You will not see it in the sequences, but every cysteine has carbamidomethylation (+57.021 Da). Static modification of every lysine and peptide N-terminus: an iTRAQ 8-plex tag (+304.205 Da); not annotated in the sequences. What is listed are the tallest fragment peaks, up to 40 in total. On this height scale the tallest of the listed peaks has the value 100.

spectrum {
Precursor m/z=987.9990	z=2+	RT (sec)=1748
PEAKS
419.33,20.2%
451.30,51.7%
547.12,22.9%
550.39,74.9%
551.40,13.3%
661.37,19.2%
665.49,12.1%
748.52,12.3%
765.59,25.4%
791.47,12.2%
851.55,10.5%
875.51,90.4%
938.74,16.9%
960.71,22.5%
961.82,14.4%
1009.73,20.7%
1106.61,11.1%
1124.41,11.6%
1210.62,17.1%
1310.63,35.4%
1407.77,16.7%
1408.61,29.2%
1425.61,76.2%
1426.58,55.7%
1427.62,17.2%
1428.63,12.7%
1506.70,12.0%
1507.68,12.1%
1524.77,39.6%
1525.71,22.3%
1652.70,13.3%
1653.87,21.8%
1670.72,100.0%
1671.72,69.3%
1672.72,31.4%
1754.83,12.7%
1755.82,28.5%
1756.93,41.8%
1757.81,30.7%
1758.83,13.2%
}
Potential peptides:
1. NQNSW(+31.99)GTGEDVK: 90%
Modified residues: dioxidation on W5; Formula: C69[13C]14H131N23[15N]2O30; Theoretical neutral mass: 1973.9904 Da; Precursor mass error: -3.5 ppm; Matched intensity: 48%; Bonds covered: 8 of 11; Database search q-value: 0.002; Source protein: Lamin-B1 (Lmnb1, P70615); Stretches of unproven order: Q2-N3, G6-T7, G8-E9
Peak identities: [(419.33, "b1"), (451.30, "y1"), (550.39, "y2"), (551.40, "y2 isotope"), (661.37, "b3"), (665.49, "y3"), (748.52, "b4"), (851.55, "y5"), (1009.73, "y7"), (1106.61, "b7-H2O"), (1124.41, "b7"), (1210.62, "y8-NH3"), (1310.63, "b9"), (1407.77, "b10-H2O"), (1408.61, "b10-NH3"), (1425.61, "b10"), (1426.58, "b10 isotope"), (1506.70, "b11-H2O"), (1524.77, "b11"), (1525.71, "b11 isotope")]

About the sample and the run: Organism of origin: Rattus rattus. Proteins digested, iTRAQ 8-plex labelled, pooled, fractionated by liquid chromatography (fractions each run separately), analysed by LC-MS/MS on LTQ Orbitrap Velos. Conditions of this sample: material: INS-1E insulinoma cells; strain: INS-1E. The protease here was trypsin. Mass spectrometer: LTQ Orbitrap Velos. Fragmentation method: CID. Low-resolution MS/MS; allow 0.5 m/z on fragment masses.